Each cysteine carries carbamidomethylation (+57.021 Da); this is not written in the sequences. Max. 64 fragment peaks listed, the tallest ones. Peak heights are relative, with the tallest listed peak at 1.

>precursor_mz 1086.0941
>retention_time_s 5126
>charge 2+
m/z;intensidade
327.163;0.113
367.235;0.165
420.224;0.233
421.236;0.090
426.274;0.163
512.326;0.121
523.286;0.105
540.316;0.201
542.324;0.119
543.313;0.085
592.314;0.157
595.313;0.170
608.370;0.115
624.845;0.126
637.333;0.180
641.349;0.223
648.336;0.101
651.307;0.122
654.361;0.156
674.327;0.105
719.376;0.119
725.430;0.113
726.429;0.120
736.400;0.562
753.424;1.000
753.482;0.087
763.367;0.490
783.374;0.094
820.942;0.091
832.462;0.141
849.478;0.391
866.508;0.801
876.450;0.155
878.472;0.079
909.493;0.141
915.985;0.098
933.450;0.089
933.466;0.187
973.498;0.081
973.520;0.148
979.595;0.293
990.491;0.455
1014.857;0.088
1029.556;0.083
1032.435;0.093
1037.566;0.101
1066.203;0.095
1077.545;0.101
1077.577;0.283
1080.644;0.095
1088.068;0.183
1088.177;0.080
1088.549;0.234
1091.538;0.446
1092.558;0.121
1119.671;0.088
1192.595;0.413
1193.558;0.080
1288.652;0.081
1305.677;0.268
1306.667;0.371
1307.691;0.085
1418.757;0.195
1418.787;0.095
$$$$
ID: LLNAGANVILTTGGIDDLCLK (very strong, 99%)
Calculated mass: 2170.1668 Da
Error: +3.2 ppm
Matched intensity: 60%
Bond coverage: 14 of 20
Identified fragments: 420.224 = y3, 523.286 = b6-NH3, 540.316 = b6, 637.333 = b7-NH3, 648.336 = y5, 654.361 = b7, 725.430 = a8, 736.400 = b8-NH3, 753.424 = b8, 763.367 = y6, 849.478 = b9-NH3, 866.508 = b9, 876.450 = y7, 915.985 = y18²⁺, 933.466 = y8, 979.595 = b10, 990.491 = y9, 1029.556 = y20²⁺, 1077.577 = parent-NH3²⁺, 1080.644 = b11, 1091.538 = y10, 1192.595 = y11, 1288.652 = y12-NH3, 1305.677 = y12, 1418.757 = y13

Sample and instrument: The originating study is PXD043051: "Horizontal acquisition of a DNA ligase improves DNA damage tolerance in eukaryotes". The biological source of the sample is Adineta vaga. The sample: material: whole animal soluble protein extract. The digesting enzyme was trypsin. Analysis was carried out on timsTOF Pro.